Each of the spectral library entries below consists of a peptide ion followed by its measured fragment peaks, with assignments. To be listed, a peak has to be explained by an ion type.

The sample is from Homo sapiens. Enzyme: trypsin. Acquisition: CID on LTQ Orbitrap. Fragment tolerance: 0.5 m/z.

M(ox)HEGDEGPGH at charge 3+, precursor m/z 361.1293
257.11(100) a2,
310.34(17) y3,
293.73(13) b5++,
386.61(13) b7++,
367.31(12) y4,
377.84(10) b7-H2O++,
267.16(8) b2-H2O,
586.17(7) b5,
213.09(6) y2
Confidence in the match: confident, 99%

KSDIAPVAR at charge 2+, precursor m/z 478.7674
828.59(100) y8,
513.38(68) y5,
442.39(55) y4,
741.54(44) y7,
626.48(42) y6,
331.34(13) b3,
444.39(11) b4,
810.63(8) y8-H2O,
515.32(7) b5,
175.19(7) y1,
782.59(7) b8,
829.70(7) y8 iso1,
487.36(6) a5,
742.56(5) y7 iso1,
425.38(5) y4-NH3,
313.36(5) b3-H2O,
216.20(5) b2,
443.43(5) y4 iso1,
427.39(4) b4-NH3,
198.20(4) b2-H2O
Confidence in the match: confident, 99%